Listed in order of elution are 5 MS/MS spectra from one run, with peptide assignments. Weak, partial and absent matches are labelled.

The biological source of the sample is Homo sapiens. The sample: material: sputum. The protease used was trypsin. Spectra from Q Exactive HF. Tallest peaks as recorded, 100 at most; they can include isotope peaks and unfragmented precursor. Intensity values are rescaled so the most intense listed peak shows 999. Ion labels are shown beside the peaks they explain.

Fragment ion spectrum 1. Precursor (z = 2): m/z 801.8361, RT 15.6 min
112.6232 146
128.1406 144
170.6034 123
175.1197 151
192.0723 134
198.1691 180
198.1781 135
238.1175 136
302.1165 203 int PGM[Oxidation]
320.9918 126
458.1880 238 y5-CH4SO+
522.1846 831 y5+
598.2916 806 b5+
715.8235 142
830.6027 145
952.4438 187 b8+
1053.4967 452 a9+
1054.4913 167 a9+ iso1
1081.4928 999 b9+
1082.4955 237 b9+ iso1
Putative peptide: SRQPEPEQEPGM[Oxidation]SD
Probability correct: 0.45
Alternative assignments: SRQPEPEQEP[Oxidation]GMSD (0.15)
The peaks do not settle the modification site.

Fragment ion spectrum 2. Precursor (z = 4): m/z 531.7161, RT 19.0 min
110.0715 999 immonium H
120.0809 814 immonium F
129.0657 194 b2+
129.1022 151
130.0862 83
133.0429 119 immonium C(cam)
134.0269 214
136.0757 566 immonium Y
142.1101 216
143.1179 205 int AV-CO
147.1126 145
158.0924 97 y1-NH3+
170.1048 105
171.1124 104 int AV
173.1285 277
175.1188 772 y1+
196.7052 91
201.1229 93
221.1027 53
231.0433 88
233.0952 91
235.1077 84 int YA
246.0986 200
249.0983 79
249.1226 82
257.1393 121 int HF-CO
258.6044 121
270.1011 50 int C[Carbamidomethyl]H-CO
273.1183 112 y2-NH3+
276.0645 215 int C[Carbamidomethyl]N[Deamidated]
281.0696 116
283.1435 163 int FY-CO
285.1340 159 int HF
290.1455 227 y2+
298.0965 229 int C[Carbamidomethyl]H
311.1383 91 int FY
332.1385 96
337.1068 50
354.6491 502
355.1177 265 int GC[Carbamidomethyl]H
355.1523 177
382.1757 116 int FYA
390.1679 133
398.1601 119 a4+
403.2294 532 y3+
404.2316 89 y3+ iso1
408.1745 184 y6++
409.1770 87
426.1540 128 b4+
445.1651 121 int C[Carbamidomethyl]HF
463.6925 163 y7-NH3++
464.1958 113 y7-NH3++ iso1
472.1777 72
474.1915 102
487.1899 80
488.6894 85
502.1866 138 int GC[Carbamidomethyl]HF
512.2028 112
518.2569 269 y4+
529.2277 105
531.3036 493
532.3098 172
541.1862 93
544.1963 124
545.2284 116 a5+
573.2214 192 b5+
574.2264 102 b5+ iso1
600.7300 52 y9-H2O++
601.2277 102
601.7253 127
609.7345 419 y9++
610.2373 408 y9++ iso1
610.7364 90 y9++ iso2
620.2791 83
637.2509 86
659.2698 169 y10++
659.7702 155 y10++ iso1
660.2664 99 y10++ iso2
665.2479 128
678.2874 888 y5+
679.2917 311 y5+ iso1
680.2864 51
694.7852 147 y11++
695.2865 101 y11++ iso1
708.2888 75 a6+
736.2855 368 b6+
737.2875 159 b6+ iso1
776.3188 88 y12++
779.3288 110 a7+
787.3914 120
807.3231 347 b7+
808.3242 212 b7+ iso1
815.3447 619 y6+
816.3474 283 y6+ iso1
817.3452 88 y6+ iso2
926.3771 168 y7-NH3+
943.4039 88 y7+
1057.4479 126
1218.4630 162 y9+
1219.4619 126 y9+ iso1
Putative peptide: AGC[Carbamidomethyl]HFYAVC[Carbamidomethyl]N[Deamidated]QHC[Carbamidomethyl]DIDR
Probability correct: 0.85
Alternative assignments: AGC[Carbamidomethyl]HFYAVC[Carbamidomethyl]NQ[Deamidated]HC[Carbamidomethyl]DIDR (0.10)
The peaks do not settle the modification site.

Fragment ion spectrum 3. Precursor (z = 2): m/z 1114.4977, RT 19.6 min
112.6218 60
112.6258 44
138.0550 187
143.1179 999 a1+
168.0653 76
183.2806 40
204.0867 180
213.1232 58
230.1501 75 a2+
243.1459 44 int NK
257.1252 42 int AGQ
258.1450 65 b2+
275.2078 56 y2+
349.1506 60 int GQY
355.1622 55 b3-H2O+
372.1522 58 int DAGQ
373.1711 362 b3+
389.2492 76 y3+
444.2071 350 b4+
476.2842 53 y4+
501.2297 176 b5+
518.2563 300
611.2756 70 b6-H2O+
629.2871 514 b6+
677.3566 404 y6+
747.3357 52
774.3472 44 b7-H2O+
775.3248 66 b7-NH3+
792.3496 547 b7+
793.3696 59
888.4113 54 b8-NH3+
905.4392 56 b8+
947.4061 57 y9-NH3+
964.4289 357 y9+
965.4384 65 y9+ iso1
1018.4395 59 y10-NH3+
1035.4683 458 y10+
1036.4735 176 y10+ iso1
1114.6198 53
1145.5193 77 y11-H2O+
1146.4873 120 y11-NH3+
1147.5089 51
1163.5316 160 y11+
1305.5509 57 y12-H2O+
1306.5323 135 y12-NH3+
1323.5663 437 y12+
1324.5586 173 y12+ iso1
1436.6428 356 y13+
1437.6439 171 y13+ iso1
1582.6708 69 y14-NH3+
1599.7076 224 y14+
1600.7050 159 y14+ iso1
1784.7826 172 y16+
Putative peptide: [Carbamidomethyl]-LSDAGQYLC[Carbamidomethyl]QAGDDSNSNKK
Probability correct: 0.75

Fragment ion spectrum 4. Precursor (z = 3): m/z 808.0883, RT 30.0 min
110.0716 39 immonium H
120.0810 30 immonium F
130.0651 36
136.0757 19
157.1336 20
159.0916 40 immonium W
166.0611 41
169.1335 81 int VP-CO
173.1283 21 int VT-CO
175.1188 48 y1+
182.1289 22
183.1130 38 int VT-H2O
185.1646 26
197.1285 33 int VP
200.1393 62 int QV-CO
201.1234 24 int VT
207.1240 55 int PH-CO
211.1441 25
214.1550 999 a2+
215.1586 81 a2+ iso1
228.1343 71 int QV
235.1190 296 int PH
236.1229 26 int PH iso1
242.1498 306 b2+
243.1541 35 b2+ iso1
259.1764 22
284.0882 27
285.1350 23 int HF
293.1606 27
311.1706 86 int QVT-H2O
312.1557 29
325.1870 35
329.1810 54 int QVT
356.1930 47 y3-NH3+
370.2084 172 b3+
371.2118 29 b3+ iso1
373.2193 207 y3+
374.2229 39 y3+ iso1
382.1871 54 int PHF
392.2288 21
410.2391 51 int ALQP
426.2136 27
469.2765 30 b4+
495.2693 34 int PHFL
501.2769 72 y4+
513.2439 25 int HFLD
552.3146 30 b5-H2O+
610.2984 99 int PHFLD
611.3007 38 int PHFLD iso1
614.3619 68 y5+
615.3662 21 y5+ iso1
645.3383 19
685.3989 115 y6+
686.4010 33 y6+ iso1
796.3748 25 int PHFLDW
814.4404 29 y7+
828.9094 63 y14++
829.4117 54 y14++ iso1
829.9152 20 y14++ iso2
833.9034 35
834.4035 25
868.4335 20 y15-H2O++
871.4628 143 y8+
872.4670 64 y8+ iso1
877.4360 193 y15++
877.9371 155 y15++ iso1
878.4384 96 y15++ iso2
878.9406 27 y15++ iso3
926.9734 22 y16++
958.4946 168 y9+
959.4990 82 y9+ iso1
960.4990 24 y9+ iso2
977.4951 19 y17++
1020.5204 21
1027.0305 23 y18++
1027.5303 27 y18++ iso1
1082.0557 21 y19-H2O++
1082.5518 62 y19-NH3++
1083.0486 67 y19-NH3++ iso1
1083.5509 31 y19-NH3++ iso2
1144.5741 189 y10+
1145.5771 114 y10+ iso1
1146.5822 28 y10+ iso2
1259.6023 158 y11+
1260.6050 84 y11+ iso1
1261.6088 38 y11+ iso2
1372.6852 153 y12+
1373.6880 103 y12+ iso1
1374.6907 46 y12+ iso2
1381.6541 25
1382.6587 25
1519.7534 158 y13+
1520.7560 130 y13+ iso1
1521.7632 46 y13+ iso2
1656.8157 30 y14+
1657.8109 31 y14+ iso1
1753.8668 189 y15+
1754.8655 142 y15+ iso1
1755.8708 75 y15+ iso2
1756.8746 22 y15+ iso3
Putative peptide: [Carbamidomethyl]-ALQVTVPHFLDWSGEALQPTR
Probability correct: 0.75

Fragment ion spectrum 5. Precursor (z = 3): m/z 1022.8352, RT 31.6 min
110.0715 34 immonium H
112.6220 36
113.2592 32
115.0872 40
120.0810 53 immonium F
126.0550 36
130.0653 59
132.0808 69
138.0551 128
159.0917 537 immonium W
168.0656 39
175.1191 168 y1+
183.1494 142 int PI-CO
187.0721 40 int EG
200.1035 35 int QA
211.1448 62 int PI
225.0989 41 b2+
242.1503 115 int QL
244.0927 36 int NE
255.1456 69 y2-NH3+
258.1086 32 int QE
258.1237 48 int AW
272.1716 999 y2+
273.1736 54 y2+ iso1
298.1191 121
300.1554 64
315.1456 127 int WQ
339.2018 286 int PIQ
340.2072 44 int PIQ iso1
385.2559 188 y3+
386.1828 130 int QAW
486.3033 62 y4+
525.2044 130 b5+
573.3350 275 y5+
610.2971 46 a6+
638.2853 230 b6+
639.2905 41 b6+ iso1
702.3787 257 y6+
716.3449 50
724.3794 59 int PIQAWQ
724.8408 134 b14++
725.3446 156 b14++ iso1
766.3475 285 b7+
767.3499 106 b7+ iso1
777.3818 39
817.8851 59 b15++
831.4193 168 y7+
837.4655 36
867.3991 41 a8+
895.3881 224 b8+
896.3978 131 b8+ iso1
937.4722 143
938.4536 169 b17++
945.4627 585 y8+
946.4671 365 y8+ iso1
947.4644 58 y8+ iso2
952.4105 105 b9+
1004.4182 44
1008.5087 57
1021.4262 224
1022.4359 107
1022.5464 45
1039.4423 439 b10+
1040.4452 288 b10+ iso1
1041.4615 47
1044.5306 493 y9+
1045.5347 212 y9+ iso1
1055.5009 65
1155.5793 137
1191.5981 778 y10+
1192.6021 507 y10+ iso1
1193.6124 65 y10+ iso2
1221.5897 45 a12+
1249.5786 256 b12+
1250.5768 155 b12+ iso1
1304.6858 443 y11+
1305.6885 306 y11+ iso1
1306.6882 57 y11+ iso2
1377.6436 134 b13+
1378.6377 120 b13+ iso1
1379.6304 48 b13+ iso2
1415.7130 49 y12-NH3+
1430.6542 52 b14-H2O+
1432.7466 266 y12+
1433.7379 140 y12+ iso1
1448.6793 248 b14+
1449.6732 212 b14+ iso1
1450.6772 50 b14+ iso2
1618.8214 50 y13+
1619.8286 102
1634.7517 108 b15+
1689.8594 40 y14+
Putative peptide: HSDGQLQEGSPIQAWQLFVNEESTIPR
Probability correct: 0.99